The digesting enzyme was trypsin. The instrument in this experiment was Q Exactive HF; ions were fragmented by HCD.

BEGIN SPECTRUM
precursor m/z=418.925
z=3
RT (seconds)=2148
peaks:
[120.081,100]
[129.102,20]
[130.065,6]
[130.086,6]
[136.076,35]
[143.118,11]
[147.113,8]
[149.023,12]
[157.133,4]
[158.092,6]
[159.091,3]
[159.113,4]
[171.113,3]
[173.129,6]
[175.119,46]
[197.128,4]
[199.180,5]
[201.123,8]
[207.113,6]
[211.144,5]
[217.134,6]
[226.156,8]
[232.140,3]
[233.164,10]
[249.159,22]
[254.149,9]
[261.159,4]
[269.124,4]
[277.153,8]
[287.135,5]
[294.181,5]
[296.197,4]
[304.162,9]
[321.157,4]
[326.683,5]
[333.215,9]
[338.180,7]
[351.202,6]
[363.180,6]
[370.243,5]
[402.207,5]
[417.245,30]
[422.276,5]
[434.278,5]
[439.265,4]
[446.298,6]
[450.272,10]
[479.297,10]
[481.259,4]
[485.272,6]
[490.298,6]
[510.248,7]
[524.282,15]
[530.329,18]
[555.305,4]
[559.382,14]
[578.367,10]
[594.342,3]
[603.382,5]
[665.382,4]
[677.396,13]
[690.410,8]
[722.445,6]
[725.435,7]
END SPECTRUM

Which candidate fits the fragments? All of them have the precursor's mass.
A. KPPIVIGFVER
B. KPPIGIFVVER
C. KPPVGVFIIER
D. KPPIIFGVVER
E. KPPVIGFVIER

C, sequence KPPVGVFIIER.

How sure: secure, 99%
Annotated peaks: 120.081 Imm-F, 158.092 y1-NH3, 175.119 y1, 197.128 int. PV, 226.156 b2, 233.164 int. FI-CO, 254.149 int. PVG, 261.159 int. FI, 287.135 y2-NH3, 294.181 int. PPV, 304.162 y2, 351.202 int. PPVG, 417.245 y3, 422.276 b4, 450.272 int. PPVGV, 479.297 b5, 530.329 y4, 578.367 b6, 677.396 y5, 725.435 b7